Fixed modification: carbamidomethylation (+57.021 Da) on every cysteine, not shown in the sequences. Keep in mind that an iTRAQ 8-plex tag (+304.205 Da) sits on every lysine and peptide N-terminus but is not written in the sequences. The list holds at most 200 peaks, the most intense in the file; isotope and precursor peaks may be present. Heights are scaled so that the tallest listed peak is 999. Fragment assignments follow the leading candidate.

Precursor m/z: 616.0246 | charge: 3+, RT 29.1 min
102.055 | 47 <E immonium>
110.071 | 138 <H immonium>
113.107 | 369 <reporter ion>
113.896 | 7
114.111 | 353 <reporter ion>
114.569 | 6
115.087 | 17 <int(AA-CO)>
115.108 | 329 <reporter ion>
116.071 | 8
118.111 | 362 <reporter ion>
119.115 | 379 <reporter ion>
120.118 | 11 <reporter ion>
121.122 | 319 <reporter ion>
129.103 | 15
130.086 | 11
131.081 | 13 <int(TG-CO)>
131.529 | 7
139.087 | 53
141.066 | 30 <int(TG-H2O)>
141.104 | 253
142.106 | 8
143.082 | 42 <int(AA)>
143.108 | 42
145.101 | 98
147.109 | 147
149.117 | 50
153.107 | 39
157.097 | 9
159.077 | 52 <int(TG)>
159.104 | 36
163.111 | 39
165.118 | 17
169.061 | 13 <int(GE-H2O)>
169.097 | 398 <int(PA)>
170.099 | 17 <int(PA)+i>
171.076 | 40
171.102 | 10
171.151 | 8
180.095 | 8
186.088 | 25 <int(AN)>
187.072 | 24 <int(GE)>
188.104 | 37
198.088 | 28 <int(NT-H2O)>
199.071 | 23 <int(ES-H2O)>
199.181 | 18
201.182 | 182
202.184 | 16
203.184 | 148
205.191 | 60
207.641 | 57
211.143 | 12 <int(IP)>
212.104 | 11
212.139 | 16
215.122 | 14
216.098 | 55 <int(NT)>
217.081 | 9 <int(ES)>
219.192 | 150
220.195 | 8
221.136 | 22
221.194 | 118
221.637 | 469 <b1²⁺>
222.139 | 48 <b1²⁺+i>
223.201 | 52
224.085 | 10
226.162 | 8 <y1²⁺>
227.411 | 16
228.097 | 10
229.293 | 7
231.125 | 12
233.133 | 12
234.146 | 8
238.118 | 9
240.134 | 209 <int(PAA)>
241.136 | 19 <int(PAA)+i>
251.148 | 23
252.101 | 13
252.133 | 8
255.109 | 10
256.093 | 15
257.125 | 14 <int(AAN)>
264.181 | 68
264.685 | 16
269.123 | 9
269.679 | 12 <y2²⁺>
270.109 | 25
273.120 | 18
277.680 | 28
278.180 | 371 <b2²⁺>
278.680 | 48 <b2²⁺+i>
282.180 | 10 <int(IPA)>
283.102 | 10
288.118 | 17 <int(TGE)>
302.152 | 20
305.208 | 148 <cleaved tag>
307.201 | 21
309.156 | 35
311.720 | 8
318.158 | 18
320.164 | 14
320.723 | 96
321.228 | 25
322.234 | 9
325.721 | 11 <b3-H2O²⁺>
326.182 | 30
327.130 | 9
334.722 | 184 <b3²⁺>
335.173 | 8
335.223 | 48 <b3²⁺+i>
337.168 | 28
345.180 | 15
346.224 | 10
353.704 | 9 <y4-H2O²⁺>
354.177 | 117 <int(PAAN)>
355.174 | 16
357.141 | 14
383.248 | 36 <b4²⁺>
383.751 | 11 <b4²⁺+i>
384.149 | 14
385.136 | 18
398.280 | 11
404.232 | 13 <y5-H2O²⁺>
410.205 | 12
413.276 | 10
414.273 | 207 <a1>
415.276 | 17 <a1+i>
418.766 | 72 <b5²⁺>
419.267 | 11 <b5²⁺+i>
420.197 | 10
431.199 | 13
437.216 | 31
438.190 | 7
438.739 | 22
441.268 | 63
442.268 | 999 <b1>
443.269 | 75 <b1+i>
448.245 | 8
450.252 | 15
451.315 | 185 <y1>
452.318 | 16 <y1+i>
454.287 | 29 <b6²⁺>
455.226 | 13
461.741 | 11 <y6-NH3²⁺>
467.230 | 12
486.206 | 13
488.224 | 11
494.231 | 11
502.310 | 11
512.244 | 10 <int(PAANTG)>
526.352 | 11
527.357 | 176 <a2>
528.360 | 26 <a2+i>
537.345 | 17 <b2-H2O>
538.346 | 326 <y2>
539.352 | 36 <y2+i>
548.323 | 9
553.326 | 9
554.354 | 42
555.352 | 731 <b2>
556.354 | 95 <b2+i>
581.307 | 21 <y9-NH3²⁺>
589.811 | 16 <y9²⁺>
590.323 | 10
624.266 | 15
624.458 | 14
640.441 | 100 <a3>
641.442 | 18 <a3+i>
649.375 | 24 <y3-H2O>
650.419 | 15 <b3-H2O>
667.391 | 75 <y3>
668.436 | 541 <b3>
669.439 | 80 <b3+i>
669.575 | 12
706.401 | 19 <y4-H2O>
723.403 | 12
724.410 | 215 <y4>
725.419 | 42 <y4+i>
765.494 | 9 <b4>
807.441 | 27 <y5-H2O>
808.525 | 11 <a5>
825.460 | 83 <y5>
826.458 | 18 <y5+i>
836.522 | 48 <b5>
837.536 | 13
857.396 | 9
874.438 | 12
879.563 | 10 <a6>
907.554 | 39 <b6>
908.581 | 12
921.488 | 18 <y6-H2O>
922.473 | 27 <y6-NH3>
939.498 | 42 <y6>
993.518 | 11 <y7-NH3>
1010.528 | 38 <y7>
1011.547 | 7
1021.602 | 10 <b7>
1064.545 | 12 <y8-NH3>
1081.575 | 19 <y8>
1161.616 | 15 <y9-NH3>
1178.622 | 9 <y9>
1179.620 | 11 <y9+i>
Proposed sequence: HLIPAANTGESK (99%)
Calculated mass: 1845.0570 Da | Intensity explained: 76% | Backbone bonds with an ion: 11 of 11

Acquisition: The sample derives from Capra hircus. Sample details: strain: Anhui white goat; material: ovary; itraq mix: prepubertal and pubertal ovaries. Protease used: trypsin. The spectra were recorded on Q Exactive HF.